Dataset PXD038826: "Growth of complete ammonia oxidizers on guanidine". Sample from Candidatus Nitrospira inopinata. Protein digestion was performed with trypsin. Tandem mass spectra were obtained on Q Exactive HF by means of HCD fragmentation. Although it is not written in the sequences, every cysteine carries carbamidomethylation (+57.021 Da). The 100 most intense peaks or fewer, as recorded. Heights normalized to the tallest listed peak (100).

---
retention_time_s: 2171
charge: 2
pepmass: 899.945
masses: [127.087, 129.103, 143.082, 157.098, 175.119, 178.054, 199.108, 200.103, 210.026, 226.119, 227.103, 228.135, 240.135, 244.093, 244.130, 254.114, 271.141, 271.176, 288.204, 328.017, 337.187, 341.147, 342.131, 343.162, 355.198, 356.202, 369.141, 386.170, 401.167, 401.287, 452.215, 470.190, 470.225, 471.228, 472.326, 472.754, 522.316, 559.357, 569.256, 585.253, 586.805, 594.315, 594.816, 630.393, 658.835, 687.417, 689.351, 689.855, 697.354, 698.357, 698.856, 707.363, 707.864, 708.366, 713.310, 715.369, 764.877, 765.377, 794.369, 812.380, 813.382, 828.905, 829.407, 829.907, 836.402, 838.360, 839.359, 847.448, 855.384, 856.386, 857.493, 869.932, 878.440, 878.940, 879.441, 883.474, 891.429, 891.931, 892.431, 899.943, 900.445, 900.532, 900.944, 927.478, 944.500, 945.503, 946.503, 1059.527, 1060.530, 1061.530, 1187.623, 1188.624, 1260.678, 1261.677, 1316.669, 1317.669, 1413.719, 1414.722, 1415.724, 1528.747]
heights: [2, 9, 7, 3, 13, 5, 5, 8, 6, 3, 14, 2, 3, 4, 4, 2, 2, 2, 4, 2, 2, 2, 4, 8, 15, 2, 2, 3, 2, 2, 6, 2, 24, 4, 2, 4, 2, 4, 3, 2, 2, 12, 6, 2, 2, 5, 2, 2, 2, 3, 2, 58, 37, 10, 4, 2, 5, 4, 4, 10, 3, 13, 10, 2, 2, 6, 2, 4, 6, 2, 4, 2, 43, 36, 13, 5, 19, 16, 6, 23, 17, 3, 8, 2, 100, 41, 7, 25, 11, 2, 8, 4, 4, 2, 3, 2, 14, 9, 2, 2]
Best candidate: [Carbamyl]-VGADPEKDPCGASAILR
Certainty: 80%
Ions assigned: 143.082: b1+; 175.119: y1+; 199.108: int. PE-CO; 200.103: b2+; 227.103: int. PE; 244.093: int. GAD; 244.130: int. KD; 271.141: b3+; 271.176: y2-NH3+; 288.204: y2+; 337.187: int. PEK-H2O; 341.147: int. GADP; 342.131: int. DPE; 355.198: int. PEK; 356.202: int. PEK iso1; 386.170: b4+; 401.287: y3+; 470.225: int. DPEK; 471.228: int. DPEK iso1; 472.326: y4+; 472.754: y9++; 559.357: y5+; 585.253: b11++; 594.315: y11++; 594.816: y11++ iso1; 630.393: y6+; 658.835: y12++; 687.417: y7+; 698.357: y13-H2O++; 698.856: y13-H2O++ iso1; 707.363: y13++; 707.864: y13++ iso1; 708.366: y13++ iso2; 764.877: y14++; 765.377: y14++ iso1; 828.905: y16++; 829.407: y16++ iso1; 829.907: y16++ iso2; 838.360: b8-NH3+; 839.359: b8-NH3+ iso1; 847.448: y8+; 855.384: b8+; 856.386: b8+ iso1; 891.429: prec-NH3++; 891.931: prec-NH3++ iso1; 892.431: prec-NH3++ iso2; 899.943: prec++; 900.445: prec++ iso1; 900.944: prec++ iso2; 927.478: y9-NH3+; 944.500: y9+; 945.503: y9+ iso1; 946.503: y9+ iso2; 1059.527: y10+; 1060.530: y10+ iso1; 1061.530: y10+ iso2; 1187.623: y11+; 1188.624: y11+ iso1; 1316.669: y12+; 1317.669: y12+ iso1; 1413.719: y13+; 1414.722: y13+ iso1; 1415.724: y13+ iso2; 1528.747: y14+